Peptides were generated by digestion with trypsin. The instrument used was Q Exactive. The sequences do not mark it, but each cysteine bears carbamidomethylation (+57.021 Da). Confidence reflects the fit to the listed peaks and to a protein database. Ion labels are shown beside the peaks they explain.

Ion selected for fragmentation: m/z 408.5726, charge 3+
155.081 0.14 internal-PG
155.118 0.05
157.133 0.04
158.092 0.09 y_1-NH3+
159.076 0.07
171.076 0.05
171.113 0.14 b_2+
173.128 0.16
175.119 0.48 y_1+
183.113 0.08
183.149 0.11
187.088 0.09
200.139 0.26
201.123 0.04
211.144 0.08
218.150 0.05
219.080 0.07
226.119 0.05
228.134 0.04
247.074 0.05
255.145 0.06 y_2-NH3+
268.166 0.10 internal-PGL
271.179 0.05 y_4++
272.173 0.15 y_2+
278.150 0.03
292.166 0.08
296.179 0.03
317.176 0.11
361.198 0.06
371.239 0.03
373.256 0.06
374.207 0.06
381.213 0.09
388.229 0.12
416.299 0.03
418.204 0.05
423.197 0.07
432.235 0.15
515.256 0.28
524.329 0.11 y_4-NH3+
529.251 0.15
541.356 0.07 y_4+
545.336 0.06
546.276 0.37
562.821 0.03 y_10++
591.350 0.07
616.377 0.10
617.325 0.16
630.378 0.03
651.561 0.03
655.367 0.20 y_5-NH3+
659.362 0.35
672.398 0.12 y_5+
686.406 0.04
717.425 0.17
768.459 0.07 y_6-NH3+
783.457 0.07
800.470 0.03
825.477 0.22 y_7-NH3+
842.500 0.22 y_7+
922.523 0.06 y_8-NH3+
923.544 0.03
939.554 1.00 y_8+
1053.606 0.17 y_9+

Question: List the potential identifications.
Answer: VANPGLMIRPR
Confidence in the match: 99%
Other contenders: none found